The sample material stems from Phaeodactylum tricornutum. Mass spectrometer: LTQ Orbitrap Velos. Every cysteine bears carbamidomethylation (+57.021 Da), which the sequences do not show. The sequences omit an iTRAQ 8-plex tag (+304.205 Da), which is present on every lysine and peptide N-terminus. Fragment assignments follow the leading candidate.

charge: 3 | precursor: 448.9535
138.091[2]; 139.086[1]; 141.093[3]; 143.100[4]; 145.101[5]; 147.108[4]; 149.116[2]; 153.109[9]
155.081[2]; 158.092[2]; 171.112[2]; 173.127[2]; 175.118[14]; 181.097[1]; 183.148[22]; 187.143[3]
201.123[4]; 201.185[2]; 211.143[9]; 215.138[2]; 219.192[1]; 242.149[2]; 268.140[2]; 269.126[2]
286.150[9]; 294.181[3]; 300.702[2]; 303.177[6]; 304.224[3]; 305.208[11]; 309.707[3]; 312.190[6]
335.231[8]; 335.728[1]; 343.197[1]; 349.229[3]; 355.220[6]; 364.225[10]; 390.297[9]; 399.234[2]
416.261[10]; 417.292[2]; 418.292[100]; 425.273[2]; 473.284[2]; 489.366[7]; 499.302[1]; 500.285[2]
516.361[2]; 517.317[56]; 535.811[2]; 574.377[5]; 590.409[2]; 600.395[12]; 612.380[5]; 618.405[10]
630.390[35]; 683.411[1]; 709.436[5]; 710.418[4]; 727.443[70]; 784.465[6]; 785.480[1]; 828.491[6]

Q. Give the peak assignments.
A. 175.118 -> y1+ +R | 303.177 -> y2+ +Q | 416.261 -> y3+ +L | 630.390 -> y5+ +LT | 727.443 -> y6+ +P | 364.225 -> y6++ | 828.491 -> y7+ +T | 418.292 -> b1+ +L | 618.405 -> b3+ +VT | 158.092 -> y1-NH3+ | 286.150 -> y2-NH3+ | 399.234 -> y3-NH3+ | 499.302 -> y4-H2O+ | 500.285 -> y4-NH3+ | 612.380 -> y5-H2O+ | 709.436 -> y6-H2O+ | 710.418 -> y6-NH3+ | 355.220 -> y6-H2O++ | 600.395 -> b3-H2O+ | 390.297 -> a1+ | 489.366 -> a2+ | 590.409 -> a3+ | 173.127 -> VT-CO internal | 183.148 -> PL-CO internal | 187.143 -> LT-CO internal | 201.123 -> VT internal | 211.143 -> PL internal | 215.138 -> LT internal | 242.149 -> LQ internal | 294.181 -> TPL-H2O internal | 312.190 -> TPL internal | 343.197 -> TLQ internal | 425.273 -> PLTL internal | 305.208 -> intact tag

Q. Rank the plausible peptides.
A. {"LVTPLTLQR": 0.99}

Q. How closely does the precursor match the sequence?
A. Theory gives m/z 448.9554; the error is then -4.2 ppm.

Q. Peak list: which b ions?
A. b1 and b3.